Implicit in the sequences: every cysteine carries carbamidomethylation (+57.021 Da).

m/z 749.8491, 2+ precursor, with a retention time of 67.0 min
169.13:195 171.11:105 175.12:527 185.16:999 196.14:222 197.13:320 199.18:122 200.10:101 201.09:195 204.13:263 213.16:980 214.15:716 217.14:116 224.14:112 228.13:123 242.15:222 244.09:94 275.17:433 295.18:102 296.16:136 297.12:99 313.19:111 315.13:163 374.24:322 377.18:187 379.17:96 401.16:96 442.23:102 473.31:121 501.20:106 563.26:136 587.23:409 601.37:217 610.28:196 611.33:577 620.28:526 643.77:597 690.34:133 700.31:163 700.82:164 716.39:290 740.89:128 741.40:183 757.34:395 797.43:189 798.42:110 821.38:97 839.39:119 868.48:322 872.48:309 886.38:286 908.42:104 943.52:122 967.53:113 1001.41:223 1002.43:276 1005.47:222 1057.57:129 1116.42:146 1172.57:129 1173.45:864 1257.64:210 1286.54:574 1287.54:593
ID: VLIGDDEHGWSDR (0.99)
PTMs: none; Monoisotopic mass: 1497.6848 Da; Intensity explained: 49%; Protein: Phosphoenolpyruvate carboxykinase (ATP) (pckA, Q5LVJ2); Position in protein: 253-265; Taxon: Ruegeria pomeroyi; Precursor neutral mass: 1497.684 Da; Order not shown by the fragments: S11-D12
Peak labels:
185.16  a2
213.16  b2
1173.45  y10
643.77  y11++
1287.54  y11 13C
1286.54  y11
175.12  y1
620.28  y5
587.23  y10++
757.34  y6
886.38  y7
1001.41  y8
377.18  y3
700.82  y12++ 13C
700.31  y12++
1116.42  y9
563.26  y4
501.20  y8++
171.11  IG internal
401.16  IGDD internal
379.17  y6++
Another precursor seems to contribute: QIAENAGVDGAVVAGK/2 at m/z 749.89, with y2 204.13, b2 242.15, y3 275.17, b3 313.19, y4 374.24, b4 442.23, y5 473.31, y7 601.37, y8 716.39, y10 872.48, y11 943.52, y14 1257.64

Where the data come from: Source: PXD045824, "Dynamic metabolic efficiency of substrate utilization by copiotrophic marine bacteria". The study's record names Alteromonas macleodii and Ruegeria pomeroyi DSS-3. The sample: strain: DSS-3; material: cells; medium: glucose + acetate. The peptides come from proteins digested with trypsin. Instrument | Orbitrap Fusion.